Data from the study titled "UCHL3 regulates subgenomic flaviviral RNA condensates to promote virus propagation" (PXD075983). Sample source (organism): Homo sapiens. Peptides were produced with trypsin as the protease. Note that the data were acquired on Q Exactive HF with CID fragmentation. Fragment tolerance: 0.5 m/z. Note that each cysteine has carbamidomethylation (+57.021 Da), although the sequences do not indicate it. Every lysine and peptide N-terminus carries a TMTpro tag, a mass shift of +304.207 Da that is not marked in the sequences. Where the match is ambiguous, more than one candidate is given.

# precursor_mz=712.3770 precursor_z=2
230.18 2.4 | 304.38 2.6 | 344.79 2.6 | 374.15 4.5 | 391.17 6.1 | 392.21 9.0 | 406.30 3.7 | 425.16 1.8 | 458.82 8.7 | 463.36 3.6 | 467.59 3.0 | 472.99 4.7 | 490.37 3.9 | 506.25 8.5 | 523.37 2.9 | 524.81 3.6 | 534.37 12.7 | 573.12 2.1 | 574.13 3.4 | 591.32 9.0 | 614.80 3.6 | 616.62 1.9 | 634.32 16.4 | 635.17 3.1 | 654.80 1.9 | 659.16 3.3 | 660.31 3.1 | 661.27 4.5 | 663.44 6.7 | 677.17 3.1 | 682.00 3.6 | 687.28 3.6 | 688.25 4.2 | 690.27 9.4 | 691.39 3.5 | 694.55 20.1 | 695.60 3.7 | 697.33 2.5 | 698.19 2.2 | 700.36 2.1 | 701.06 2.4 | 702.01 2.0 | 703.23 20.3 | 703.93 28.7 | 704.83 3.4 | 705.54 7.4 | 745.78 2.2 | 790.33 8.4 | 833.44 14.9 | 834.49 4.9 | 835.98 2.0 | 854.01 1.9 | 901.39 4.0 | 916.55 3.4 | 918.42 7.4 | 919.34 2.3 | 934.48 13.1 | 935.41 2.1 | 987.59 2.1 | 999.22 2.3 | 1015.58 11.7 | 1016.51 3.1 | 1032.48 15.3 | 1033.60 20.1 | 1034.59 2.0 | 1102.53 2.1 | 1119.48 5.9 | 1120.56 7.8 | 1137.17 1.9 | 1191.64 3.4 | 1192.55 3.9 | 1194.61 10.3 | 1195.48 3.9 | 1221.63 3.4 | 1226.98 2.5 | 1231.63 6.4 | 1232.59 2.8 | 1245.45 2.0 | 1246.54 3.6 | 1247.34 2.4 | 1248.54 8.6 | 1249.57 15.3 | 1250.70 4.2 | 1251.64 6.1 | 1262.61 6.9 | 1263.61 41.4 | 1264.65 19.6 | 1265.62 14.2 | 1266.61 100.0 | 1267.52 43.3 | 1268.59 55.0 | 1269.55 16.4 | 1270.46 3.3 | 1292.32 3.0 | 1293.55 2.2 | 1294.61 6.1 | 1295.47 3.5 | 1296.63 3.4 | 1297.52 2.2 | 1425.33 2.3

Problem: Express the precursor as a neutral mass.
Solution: 1422.739 Da, where the mass equals 2 times (m/z − 1.00728).

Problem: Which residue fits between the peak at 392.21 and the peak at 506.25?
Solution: Difference 114.04, in line with asparagine (N) (residue mass 114.04).

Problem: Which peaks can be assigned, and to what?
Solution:
391.17	y3 +SER
490.37	y4 +V
591.32	y5 +T
790.33	y7 +AQ
918.42	y8 +Q
1032.48	y9 +N
392.21	b1 +S
506.25	b2 +N
634.32	b3 +Q
833.44	b5 +AQ
934.48	b6 +T
1033.60	b7 +V
1120.56	b8 +S
1249.57	b9 +E
374.15	y3-NH3
901.39	y8-NH3
687.28	b4-H2O
688.25	b4-NH3
916.55	b6-H2O
1015.58	b7-H2O
1102.53	b8-H2O
1231.63	b9-H2O
1221.63	a9
703.23	precursor-H2O^2+
635.17	b3 isotope
834.49	b5 isotope
919.34	y8 isotope
935.41	b6 isotope
1034.59	b7 isotope
1250.70	b9 isotope

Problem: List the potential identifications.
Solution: SNQAQTVSER (0.99)